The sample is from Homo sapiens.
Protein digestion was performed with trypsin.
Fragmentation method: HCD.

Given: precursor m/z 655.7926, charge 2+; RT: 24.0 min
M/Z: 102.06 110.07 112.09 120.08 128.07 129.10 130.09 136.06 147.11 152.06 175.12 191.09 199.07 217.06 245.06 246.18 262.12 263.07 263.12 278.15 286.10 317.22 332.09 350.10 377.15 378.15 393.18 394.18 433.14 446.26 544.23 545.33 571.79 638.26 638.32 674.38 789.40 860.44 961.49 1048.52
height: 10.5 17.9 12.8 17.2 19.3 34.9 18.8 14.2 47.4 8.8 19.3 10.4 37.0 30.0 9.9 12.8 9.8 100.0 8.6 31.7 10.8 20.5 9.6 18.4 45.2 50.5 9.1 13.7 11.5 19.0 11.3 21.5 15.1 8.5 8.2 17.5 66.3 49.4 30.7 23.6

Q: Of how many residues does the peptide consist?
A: Residues: 12.

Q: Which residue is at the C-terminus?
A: K (lysine).

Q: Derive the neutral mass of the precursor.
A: 1309.571 Da, the result of (m/z minus 1.00728) times 2.

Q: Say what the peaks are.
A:
ion	m/z
y1	147.11
y2	246.18
y3	317.22
y4	446.26
y5	545.33
y6	674.38
y7	789.40
y8	860.44
y9	961.49
y10	1048.52
b2	263.07
b3	350.10
y1-H2O	129.10
y1-NH3	130.09
b2-CH4SO	199.07
b3-CH4SO	286.10
b3-H2O	332.09
b4-H2O	433.14
Imm-E	102.06

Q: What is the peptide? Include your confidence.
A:
1. M[Oxidation]DSTAN[Deamidated]EVEAVK 99%

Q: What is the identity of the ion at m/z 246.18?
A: The annotation at m/z 246.18 is y2, which stands for the last 2 residues (VK), charge 1+.

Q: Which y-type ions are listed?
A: y1, y2, y3, y4, y5, y6, y7, y8, y9 and y10.